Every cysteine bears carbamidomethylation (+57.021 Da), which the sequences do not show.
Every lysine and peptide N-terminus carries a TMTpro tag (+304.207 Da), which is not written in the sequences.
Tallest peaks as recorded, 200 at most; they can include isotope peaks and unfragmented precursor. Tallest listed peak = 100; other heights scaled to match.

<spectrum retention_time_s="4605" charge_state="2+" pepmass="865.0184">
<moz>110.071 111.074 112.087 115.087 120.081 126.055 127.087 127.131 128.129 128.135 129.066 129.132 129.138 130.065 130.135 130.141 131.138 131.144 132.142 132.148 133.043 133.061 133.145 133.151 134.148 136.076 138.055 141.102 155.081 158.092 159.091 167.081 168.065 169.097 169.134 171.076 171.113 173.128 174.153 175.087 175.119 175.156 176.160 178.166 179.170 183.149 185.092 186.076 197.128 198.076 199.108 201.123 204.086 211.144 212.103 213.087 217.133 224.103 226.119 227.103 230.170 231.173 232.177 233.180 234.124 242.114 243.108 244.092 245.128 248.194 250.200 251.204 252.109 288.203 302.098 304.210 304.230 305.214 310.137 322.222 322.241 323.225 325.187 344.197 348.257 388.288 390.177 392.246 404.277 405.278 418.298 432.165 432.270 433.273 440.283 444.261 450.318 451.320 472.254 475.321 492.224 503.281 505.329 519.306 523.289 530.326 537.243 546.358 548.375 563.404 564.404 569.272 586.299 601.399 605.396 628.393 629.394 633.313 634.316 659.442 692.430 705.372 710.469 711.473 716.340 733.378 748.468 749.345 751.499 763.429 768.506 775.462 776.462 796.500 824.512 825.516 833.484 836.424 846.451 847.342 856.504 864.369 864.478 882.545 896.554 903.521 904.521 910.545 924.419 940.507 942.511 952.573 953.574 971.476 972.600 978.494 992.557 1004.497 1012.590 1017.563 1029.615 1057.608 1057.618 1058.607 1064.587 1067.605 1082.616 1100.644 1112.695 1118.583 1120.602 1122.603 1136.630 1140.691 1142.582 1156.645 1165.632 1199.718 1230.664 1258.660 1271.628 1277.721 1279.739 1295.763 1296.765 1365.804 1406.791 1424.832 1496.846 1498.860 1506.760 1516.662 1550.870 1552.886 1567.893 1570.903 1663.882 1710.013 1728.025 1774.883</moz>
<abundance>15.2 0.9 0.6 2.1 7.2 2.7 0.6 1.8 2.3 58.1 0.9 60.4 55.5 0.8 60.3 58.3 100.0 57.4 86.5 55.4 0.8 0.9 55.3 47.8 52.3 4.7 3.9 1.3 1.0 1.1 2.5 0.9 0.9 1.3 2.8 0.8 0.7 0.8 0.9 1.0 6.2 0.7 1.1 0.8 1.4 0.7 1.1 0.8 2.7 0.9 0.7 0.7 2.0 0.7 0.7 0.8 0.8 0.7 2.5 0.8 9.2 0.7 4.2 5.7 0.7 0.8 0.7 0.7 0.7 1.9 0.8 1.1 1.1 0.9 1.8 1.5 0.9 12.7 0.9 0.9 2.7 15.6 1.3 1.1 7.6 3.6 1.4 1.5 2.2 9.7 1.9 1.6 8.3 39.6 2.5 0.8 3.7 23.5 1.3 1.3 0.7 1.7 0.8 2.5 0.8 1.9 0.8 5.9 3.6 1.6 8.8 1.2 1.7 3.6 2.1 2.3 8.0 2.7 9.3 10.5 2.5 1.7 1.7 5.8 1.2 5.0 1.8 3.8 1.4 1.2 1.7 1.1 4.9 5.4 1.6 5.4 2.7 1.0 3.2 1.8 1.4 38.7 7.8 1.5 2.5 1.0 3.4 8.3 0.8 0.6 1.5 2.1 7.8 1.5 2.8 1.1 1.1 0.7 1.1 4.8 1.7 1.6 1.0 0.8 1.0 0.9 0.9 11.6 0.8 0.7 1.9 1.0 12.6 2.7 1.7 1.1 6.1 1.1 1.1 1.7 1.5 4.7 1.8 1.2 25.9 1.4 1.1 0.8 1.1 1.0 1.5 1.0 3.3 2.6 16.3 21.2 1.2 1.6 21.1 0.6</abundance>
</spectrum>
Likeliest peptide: QPVFGANFIK (confidence 99%)
Mods: only the fixed ones | Monoisotopic mass: 1728.0220 Da | Explained intensity: 69% | Backbone bonds with an ion: 9 of 9 | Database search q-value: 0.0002 | Source protein: WW domain-binding protein 2 (Wbp2, Q8R478) | Neutral mass: 1728.022 Da
Assigned peaks: imm F = 120.081; reporter = 127.131; reporter = 128.129; reporter = 128.135; reporter = 129.132; reporter = 129.138; reporter = 130.135; reporter = 130.141; reporter = 131.138; reporter = 131.144; reporter = 132.142; reporter = 132.148; reporter = 133.145; reporter = 133.151; reporter = 134.148; internal GAN = 243.108; intact tag = 305.214; internal PVF = 344.197; internal FGAN = 390.177; a1 = 405.278; b1 = 433.273; y1 = 451.320; internal PVFGA = 472.254; b2 = 530.326; y2 = 564.404; internal PVFGAN = 586.299; a3 = 601.399; b3 = 629.394; y3 = 711.473; a4 = 748.468; b4 = 776.462; y4 = 825.516; b5 = 833.484; p-NH3^2 = 856.504; y5 = 896.554; b6 = 904.521; y6 = 953.574; y7 = 1100.644; b8 = 1165.632; y8 = 1199.718; y9-NH3 = 1279.739; y9 = 1296.765

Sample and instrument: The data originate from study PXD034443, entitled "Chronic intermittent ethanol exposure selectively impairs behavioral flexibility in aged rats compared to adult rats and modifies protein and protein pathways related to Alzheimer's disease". The origin of the sample is Rattus norvegicus. Sample details: material: hippocampus; time: aged (70 weeks old at start); tmt mix: ethanol gavage and water gavage rats; fraction: 20. Protease for the digest: trypsin. MS instrument: Q Exactive HF.